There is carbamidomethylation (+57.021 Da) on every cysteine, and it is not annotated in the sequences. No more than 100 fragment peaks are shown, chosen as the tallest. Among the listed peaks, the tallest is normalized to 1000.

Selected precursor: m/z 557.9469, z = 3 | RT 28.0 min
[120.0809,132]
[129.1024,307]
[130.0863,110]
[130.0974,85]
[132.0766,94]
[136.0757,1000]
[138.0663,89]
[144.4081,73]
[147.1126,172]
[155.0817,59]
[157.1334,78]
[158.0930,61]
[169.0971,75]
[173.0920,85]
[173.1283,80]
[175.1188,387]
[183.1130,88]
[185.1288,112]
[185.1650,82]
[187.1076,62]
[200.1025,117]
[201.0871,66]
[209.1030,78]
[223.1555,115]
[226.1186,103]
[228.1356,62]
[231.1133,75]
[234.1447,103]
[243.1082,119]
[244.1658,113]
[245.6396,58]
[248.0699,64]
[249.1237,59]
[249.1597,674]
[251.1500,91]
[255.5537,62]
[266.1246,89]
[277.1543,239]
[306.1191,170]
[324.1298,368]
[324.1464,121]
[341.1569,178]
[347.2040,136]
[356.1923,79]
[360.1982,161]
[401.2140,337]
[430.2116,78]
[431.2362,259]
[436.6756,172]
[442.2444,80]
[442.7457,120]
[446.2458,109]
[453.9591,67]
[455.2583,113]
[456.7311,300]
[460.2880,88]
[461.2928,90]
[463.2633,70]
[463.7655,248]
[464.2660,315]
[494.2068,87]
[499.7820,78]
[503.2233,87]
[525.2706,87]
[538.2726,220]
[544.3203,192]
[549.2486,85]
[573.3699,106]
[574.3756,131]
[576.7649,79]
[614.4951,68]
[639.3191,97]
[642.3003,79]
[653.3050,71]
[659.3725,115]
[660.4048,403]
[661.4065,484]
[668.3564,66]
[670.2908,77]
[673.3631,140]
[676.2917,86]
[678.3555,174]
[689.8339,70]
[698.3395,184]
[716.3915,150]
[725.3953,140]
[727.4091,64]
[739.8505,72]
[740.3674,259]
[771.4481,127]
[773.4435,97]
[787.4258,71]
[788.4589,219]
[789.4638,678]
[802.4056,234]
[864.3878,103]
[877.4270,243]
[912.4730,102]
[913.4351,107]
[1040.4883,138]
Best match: LYLNQYHTTHPER (0.99)
Modified residues: none
Formula: C75H110N22O22
Monoisotopic mass: 1670.8165 Da
Share of listed intensity explained: 27%
From protein: GDP-mannose pyrophosphorylase Aa (GMPPA, A0A671XDT0)
Position in protein: 290-302
Protein's organism: Sparus aurata
Precursor neutral mass: 1670.819 Da
Residues whose order the peaks leave open: L1-Y2, L3-Q5, P11-E12
Annotation: imm(Y) at 136.0757, a(2) at 249.1597, y(1) at 175.1188, y(3) at 401.2140, y(6) at 740.3674, y(7) at 877.4270, b(2) at 277.1543, y(4) at 538.2726, y(11)++ at 698.3395, y(8) at 1040.4883, y(5) at 639.3191, internal YHTT at 503.2233, internal LNQ at 356.1923, y(7)-H2O++ at 430.2116, y(11)-NH3++ at 689.8339, y(1)-NH3 at 158.0930

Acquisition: Derived from Sparus aurata. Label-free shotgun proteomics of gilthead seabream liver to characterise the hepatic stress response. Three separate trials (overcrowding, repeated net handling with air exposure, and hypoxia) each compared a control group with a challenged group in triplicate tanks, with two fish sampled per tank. The sample: material: liver; trial: hypoxia; time: 48 h. Digested with trypsin. The data come from Q Exactive.